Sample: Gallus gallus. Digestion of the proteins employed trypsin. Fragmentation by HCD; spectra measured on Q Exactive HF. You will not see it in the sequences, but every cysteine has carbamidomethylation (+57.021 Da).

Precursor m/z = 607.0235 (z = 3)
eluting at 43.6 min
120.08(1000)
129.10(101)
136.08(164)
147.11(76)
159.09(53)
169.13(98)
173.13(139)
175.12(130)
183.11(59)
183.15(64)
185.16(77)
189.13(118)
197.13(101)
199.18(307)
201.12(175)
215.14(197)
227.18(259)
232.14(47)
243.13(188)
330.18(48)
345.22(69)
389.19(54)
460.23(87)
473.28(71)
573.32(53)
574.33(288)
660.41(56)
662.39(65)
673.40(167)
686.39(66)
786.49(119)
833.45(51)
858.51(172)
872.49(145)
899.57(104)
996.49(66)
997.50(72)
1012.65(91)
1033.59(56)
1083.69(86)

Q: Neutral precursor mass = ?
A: It comes to 1818.049 Da, via (m/z − 1.00728) × 3.

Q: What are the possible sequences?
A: LSFPGPHALLLVTQLGR - 99%

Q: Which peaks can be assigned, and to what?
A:
120.08  imm F
173.13  a2+
175.12  y1+
183.11  b2-H2O+
199.18  int LL-CO
201.12  b2+
227.18  int LL
232.14  y2+
330.18  b3-H2O+
345.22  y3+
389.19  int PGPH
460.23  int PGPHA
473.28  y4+
573.32  int PGPHAL
574.33  y5+
673.40  y6+
786.49  y7+
899.57  y8+
1012.65  y9+
1033.59  b10+
1083.69  y10+

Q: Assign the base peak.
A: The identity of the m/z 120.08 peak is imm F: the immonium ion of phenylalanine.

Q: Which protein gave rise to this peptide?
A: GTPase IMAP family member 5 (A0A4Y5RD35), residues 79 to 95; number of other genes with the same peptide: 2.

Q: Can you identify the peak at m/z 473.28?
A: The peak at m/z 473.28 comes from y4+, that is, the last 4 residues (QLGR), charge 1+.

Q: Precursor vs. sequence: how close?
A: Error in ppm: -1.6 (calculated m/z 607.0245).